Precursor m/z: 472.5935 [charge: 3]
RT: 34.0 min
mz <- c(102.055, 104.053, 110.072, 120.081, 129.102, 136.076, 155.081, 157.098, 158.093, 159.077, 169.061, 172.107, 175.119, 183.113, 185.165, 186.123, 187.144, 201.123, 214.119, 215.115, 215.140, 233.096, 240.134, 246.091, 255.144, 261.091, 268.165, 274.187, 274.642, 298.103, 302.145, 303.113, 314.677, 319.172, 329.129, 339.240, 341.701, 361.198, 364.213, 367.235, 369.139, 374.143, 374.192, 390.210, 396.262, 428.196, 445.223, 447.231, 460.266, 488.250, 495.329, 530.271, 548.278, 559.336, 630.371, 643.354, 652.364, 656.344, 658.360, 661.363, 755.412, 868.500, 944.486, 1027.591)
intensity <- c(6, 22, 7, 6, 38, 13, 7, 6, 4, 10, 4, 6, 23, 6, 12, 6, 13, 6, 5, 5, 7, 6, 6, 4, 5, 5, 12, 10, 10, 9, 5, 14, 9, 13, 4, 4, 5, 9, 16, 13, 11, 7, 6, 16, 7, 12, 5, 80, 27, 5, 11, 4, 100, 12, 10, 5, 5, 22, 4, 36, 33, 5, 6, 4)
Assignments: y1 +R (175.119), y3 +SG (319.172), y4 +A (390.210), y5 +G (447.231), y6 +T (548.278), y6^2 (274.642), y7 +I (661.363), y11 (1027.591), b2 +ME (261.091), b6 (656.344), b7 +V (755.412), b8 +I (868.500), y1-17 (158.093), y2-17 (215.115), y3-17 (302.145), y6-18 (530.271), y7-18 (643.354), a2 (233.096), PG internal (155.081), TG internal (159.077), IT-28 internal (187.144), IT internal (215.140), PGI internal (268.165), PGIV internal (367.235), KPGI internal (396.262), imm E (102.055), imm M (104.053)
Interpretation: MEKPGIVITGASGR
ID confidence: 99%
Modifications: none
Elemental formula: C60H106N18O19S
Monoisotopic mass: 1414.7602 Da
Precursor error: -1.1 ppm
Intensity explained: 58%
Bond coverage: 9 of 13
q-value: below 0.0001
Order not shown by the fragments: M1-E2, P4-I6, S12-G13

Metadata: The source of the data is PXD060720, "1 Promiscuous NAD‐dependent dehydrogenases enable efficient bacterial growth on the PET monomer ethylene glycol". organism=Paracoccus denitrificans SD1. Experimental condition: material: cells. The protein sample was treated with trypsin for digestion. Mass spectrometer Orbitrap Exploris 480, fragmentation HCD.